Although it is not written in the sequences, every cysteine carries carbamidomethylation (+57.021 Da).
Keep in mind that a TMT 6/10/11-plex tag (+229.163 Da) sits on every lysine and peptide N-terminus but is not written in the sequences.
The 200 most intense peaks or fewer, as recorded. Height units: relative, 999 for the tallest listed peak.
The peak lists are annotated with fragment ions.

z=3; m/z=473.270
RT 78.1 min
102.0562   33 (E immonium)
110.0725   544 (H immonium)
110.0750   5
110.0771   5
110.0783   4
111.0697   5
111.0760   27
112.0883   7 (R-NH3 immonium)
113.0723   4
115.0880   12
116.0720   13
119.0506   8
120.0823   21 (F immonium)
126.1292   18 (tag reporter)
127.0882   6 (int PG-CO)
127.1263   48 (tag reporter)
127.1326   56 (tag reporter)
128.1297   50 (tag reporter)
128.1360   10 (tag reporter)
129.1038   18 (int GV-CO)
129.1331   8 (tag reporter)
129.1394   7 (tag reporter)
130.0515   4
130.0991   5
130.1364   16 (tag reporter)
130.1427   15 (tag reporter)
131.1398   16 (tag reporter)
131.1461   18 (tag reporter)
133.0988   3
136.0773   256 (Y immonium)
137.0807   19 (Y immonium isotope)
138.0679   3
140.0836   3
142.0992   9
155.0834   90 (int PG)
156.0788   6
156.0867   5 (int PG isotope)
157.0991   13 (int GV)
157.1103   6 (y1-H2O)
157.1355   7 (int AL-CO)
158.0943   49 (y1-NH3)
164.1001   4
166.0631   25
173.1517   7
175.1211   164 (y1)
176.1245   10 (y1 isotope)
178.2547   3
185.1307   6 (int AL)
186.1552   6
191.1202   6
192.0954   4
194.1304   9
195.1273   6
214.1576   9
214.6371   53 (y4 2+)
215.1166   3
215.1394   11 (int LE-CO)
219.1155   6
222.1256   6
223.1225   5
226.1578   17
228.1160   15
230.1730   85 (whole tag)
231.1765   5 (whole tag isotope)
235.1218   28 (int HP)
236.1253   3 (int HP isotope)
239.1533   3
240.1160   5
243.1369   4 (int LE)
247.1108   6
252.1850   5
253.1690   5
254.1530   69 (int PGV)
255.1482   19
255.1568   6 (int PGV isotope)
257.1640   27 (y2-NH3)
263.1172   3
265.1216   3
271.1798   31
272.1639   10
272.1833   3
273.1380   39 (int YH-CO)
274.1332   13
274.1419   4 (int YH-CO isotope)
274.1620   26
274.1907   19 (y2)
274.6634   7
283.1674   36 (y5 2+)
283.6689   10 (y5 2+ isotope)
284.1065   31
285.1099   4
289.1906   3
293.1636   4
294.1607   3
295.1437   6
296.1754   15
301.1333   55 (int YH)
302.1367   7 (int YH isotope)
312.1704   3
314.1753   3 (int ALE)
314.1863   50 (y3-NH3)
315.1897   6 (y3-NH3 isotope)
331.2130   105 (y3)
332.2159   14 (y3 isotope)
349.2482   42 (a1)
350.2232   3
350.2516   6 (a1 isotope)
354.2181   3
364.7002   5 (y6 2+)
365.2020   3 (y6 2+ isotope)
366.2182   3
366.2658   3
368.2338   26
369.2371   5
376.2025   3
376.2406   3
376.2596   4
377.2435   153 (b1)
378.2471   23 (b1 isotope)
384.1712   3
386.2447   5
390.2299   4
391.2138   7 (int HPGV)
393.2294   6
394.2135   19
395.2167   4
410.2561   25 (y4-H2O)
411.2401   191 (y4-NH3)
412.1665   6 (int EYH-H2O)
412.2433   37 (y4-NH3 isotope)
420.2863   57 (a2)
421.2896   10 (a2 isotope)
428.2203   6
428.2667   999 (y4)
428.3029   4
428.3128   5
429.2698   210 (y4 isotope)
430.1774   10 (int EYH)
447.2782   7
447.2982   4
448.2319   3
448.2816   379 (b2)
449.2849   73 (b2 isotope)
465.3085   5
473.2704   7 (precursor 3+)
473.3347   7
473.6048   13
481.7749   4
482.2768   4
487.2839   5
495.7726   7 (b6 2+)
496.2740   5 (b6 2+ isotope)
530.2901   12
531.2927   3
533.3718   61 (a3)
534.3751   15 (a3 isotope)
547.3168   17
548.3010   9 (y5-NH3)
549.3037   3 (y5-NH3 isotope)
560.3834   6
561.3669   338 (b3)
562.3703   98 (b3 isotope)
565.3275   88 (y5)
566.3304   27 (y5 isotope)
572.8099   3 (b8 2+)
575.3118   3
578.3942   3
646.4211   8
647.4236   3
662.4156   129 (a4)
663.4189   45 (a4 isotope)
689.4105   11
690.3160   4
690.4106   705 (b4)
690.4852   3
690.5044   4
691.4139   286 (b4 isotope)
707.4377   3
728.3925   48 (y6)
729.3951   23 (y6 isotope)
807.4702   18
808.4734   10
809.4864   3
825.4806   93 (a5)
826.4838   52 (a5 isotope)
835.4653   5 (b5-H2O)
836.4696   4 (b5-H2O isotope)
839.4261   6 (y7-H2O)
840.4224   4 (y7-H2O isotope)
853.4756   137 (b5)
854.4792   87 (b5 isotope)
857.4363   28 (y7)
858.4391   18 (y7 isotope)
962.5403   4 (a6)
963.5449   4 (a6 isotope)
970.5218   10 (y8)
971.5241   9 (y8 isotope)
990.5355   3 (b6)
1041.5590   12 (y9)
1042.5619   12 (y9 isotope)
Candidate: FALEYHPGVR [firm]
Elemental formula: C64[13C]4H101N16[15N]O16; From protein: Radical SAM domain protein (Dhaf_3141, B8G0A3); Residues: 255-264; Measured neutral mass: 1416.788 Da; Residues the ladder does not order: none

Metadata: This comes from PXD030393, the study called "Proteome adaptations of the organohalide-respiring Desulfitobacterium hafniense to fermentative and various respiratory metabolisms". Sample species: Desulfitobacterium hafniense DCB-2. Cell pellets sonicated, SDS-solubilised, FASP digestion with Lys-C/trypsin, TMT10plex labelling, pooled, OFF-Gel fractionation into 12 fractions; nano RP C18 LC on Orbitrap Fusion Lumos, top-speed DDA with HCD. The sample: strain: DCB-2; material: cells; extract: OFF-Gel peptide fraction; fraction: 10. The digestion used trypsin. Acquisition: HCD on Orbitrap Fusion Lumos.